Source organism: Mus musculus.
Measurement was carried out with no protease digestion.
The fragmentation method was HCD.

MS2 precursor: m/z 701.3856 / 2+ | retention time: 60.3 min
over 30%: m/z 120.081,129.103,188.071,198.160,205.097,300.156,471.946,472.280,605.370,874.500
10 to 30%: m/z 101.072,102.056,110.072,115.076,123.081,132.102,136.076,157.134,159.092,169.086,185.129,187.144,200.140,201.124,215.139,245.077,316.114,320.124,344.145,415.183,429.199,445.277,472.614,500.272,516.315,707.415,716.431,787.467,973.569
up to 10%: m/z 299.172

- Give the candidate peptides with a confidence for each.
  * LADEVSASLAKQGL, 0.99

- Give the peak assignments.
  {"874.50": "y9", "300.16": "b3", "157.13": "a2", "185.13": "b2", "429.20": "b4", "445.28": "y4", "132.10": "y1", "516.32": "y5", "716.43": "y7", "344.15": "internal DEV", "102.06": "imm. E", "101.07": "imm. Q", "316.11": "internal ADE", "415.18": "internal ADEV", "787.47": "y8", "973.57": "y10", "299.17": "y3-H2O"}

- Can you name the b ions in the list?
  b2, b3 and b4.

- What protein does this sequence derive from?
  Microtubule-associated protein tau (Mapt, P10637), residues 720 to 733.

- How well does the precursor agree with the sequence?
  Referenced to the computed m/z of 701.3828, the error is +3.9 ppm.